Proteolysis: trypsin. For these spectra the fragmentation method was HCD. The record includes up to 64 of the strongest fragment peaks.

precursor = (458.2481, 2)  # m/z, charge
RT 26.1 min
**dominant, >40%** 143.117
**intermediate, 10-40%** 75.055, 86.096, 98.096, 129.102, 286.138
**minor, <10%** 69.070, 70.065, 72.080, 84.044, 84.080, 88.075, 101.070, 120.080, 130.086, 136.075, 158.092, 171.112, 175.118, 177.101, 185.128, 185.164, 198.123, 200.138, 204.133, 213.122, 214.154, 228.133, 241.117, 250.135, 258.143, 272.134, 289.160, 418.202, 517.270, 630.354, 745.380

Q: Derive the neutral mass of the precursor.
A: 914.482 Da, the result of (m/z minus 1.00728) times 2.

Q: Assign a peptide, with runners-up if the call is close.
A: [+57.0215]-IDIVENR
Confidence: strong
Alternative assignments: none

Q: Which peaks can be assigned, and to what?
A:
- y1, 175.12
- y2, 289.16
- y3, 418.20
- y4, 517.27
- y5, 630.35
- y6, 745.38
- b1, 171.11
- b2, 286.14
- y1-NH3, 158.09
- y2-NH3, 272.13
- y4-H2O++, 250.14
- a1, 143.12
- a2, 258.14
- imm V, 72.08
- imm E-H2O, 84.04
- imm L/I, 86.10